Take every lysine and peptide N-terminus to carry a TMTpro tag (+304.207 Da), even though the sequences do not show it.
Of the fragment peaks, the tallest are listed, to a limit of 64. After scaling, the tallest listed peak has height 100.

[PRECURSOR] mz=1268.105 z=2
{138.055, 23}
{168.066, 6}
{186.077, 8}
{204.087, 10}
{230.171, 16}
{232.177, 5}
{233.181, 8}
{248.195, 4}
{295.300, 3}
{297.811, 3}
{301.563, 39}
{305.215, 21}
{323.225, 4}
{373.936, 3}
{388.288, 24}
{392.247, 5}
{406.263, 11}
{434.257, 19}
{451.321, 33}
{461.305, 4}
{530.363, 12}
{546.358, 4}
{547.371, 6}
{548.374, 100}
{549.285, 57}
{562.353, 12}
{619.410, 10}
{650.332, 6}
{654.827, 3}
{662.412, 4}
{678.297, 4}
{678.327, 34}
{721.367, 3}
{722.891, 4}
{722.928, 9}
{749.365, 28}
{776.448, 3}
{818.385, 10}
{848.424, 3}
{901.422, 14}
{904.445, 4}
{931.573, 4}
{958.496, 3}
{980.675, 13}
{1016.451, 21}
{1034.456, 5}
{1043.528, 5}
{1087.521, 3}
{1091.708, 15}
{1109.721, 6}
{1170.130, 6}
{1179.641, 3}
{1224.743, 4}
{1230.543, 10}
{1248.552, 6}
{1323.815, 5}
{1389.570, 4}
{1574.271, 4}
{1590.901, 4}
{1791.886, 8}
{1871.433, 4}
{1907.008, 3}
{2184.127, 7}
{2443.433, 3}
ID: EDEAS[+79.9663]T[+79.9663]DVDEKPK [very high]
Modified residues: phosphorylation on S5 and phosphorylation on T6
Cleavages seen: 10 of 12
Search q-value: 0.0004
From protein: Monocarboxylate transporter 1 (Slc16a1, P53986)
Protein positions: 457-469
Organism: Mus musculus
Observed mass: 2534.195 Da
Stretches of unproven order: S5-D7
Assigned peaks: 305.215 (intact tag), 406.263 (a1), 434.257 (b1), 451.321 (y1), 530.363 (y2-H2O), 548.374 (y2), 549.285 (b2), 562.353 (EK internal), 650.332 (a3), 662.412 (y6^2+), 678.327 (b3), 721.367 (a4), 749.365 (b4), 776.448 (VDEK internal), 818.385 (b5-H3PO4), 980.675 (y3), 1091.708 (y4-H2O), 1109.721 (y4), 1224.743 (y5), 1323.815 (y6)

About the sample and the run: Sample source (organism): Mus musculus. Experimental condition: material: brain. Protease used: trypsin. For these measurements the instrument was Q Exactive HF and fragmentation was done by HCD.